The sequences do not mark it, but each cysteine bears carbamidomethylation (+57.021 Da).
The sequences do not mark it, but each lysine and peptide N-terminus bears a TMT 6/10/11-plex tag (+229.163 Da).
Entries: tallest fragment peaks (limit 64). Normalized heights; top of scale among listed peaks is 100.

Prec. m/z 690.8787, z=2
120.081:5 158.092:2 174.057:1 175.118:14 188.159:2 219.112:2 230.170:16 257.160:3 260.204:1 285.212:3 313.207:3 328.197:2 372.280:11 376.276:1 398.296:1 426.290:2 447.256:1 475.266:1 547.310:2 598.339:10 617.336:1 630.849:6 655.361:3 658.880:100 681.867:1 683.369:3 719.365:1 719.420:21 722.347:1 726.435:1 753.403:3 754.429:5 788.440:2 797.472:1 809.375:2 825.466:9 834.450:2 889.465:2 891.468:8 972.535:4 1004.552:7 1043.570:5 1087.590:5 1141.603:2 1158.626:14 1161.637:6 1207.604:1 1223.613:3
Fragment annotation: immonium F at 120.081, y1-NH3 at 158.092, y1 at 175.118, cleaved tag at 230.170, y2-NH3 at 257.160, y3-NH3 at 328.197, b2-CH4SO at 426.290, y4-NH3 at 475.266, b3 at 547.310, b4-CH4SO at 598.339, b5-CH4SO at 655.361, prec-CH4SO²⁺ at 658.880, prec-H2O²⁺ at 681.867, b5 at 719.365, y7 at 719.420, b6-CH4SO at 754.429, b7-CH4SO at 825.466, y8 at 834.450, b7 at 889.465, y9 at 891.468, b8-CH4SO at 972.535, y10 at 1004.552, b9-CH4SO at 1043.570
Ranked matches:
1. M(ox)IGDGVAFAVR, 99%
Elemental formula: C58[13C]4H102N15[15N]O17S; Calculated mass: 1379.7434 Da; Error: -0.4 ppm; Share of listed intensity explained: 74%; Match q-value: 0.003; Stretches of unproven order: V6-A7, F8-V10

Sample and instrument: The proteins were cleaved with trypsin. Mass spectrometer: Orbitrap Fusion Lumos.